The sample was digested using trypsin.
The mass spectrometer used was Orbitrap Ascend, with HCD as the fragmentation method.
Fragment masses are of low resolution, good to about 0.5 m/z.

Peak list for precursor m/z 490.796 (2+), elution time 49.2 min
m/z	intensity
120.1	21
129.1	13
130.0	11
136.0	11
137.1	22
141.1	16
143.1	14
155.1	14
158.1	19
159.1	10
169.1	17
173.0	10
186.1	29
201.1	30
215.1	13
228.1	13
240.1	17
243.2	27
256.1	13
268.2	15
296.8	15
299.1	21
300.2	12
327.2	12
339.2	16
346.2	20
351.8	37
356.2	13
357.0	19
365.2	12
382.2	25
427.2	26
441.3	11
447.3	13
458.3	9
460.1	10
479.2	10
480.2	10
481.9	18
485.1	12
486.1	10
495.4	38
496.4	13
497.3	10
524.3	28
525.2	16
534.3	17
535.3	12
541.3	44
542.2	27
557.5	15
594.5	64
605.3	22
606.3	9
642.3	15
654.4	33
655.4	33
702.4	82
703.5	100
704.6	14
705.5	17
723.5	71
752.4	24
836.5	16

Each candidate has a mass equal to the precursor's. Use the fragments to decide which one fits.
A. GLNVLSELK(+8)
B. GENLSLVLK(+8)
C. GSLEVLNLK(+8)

C; GSLEVLNLK(+8). The matched b and y ions number 4 for A, 3 for B and 8 for C.

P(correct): 0.99
Labelled peaks:
| m/z | ion |
|---|---|
| 137.1 | y1-18 |
| 155.1 | y1 |
| 240.1 | b3-18 |
| 268.2 | y2 |
| 382.2 | y3 |
| 481.9 | precursor-18(2+) |
| 495.4 | y4 |
| 496.4 | y4 M+1 |
| 594.5 | y5 |
| 723.5 | y6 |
| 836.5 | y7 |